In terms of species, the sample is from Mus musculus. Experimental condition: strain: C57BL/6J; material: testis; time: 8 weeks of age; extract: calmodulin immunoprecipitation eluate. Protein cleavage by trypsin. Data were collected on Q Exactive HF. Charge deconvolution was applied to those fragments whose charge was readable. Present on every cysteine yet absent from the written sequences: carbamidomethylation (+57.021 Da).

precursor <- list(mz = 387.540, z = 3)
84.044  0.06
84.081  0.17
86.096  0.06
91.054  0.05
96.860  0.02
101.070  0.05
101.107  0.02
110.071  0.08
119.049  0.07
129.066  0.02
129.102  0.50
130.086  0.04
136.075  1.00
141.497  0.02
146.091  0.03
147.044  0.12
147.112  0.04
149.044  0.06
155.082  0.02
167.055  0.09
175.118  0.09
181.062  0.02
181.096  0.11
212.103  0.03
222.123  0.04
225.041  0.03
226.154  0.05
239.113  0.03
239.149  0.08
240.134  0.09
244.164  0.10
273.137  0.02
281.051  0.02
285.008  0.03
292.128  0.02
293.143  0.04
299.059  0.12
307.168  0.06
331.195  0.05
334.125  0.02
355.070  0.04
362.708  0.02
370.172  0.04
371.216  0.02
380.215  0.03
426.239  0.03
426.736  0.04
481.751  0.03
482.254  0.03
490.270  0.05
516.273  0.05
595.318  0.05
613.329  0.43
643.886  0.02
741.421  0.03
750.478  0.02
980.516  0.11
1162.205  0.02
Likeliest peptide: YQQKPGQSPK (99%)
Elemental formula: C51H81N15O16
Share of listed intensity explained: 66%
Cleavages seen: 7 of 9
Measured neutral mass: 1159.598 Da
Cleavage: one end was not made by the enzyme
Stretches of unproven order: Y1-Q2, G6-Q7
Identified fragments: 84.04 imm(Q-17), 84.08 imm(K-17), 101.07 imm(Q), 101.11 imm(K), 129.10 y1-18, 130.09 y1-17, 136.08 imm(Y), 147.11 y1, 155.08 internal-PG, 226.15 y2-18, 244.16 y2, 292.13 b2, 307.17 y6^2, 331.20 y3, 362.71 y7-17^2, 370.17 internal-PGQS, 371.22 y7^2, 426.24 y8-18^2, 426.74 y8-17^2, 490.27 y9-18^2, 516.27 y5, 595.32 y6-18, 613.33 y6, 741.42 y7, 980.52 y9-17